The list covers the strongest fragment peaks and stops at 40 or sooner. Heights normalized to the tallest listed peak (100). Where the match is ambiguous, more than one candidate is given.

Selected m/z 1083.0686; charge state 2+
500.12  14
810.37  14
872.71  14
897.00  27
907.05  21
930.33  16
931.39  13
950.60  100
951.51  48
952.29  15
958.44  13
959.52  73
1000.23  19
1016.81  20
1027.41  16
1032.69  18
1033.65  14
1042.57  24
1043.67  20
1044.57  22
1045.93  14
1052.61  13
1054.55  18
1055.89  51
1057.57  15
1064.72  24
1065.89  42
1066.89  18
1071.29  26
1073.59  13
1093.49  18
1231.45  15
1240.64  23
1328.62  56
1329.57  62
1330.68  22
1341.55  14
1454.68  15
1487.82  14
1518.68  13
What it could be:
  TGTLPAGLLTFYGLMEPLDR [0.90]
Mods: none; Calculated monoisotopic mass: 2164.1238 Da; Precursor error: -0.5 ppm; Bond coverage: 8 of 19; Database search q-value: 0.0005; Measured neutral mass: 2164.123 Da; Residues the ladder does not order: G2-L4, P5-L8, G13-E16, P17-R20
Fragment assignments: {"897.00": "y16++", "1240.64": "y10", "1044.57": "a11", "1054.55": "b11-H2O", "1093.49": "y9", "1032.69": "y19++", "930.33": "y8", "1454.68": "y12", "500.12": "y4", "1341.55": "y11", "1518.68": "b15-H2O"}

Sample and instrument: Protein cleavage by trypsin. Fragmentation: CID. Expect fragment mass errors of up to 0.5 m/z.